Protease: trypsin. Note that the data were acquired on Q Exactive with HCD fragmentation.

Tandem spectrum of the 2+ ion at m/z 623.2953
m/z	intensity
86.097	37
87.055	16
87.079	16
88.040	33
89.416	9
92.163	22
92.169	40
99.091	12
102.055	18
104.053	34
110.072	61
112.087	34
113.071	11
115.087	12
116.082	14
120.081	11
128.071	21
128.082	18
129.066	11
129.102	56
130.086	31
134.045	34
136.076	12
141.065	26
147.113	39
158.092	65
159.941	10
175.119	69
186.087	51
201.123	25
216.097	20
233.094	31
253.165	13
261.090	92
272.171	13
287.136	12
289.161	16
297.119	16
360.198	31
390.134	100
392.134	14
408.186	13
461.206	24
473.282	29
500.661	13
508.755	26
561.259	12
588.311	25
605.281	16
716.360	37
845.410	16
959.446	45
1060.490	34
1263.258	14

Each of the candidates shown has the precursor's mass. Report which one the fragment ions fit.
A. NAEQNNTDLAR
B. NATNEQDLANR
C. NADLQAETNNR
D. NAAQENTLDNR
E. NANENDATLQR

NATNEQDLANR, listed as B. How many b and y ions match? 3 for A, 11 for B, 4 for C, 4 for D and 3 for E.

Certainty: high, 99%
Marked peaks:
- 86.10: immonium L/I
- 87.06: a1
- 88.04: immonium D
- 102.06: immonium E
- 112.09: immonium R-17
- 158.09: a2
- 175.12: y1
- 186.09: b2
- 287.14: b3
- 289.16: y2
- 360.20: y3
- 473.28: y4
- 588.31: y5
- 716.36: y6
- 845.41: y7
- 959.45: y8
- 1060.49: y9